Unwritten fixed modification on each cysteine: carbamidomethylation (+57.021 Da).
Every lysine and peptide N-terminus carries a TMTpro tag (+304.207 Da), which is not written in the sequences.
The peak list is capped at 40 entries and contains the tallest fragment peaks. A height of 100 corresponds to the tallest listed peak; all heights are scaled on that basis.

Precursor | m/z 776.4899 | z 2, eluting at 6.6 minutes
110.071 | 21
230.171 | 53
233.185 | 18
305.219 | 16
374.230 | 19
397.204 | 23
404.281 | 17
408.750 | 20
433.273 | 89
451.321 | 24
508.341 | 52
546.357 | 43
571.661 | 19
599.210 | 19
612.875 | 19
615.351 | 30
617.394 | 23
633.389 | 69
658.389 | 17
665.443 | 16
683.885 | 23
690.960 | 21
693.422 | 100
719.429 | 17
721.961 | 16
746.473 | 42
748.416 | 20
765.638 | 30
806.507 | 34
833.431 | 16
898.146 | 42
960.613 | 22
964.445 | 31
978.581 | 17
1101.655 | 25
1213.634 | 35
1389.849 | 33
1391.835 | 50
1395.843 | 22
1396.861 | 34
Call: QISLIGQGK (0.99)
PTMs: only the fixed ones
Calculated monoisotopic mass: 1550.9641 Da
Mass error: +0.7 ppm
Intensity explained: 39%
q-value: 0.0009
Protein match: Metabotropic glycine receptor (GPR158, Q5T848)
Residues: 555-563
Precursor neutral mass: 1550.965 Da
Order not fixed by the main ion series: G6-Q7
Ions assigned:
b1	433.273
y1	451.321
y2	508.341
b2	546.357
b3	633.389
y4	693.422
b4	746.473
y5	806.507
b8	1101.655

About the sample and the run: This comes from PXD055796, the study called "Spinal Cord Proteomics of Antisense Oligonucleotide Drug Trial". Sample origin: Homo sapiens. Experimental condition: run type: fraction series; material: spinal cord tissue; extract: high-pH reversed-phase peptide fraction; fraction: 24. Protease: trypsin. Spectra were recorded on Orbitrap Astral using HCD fragmentation.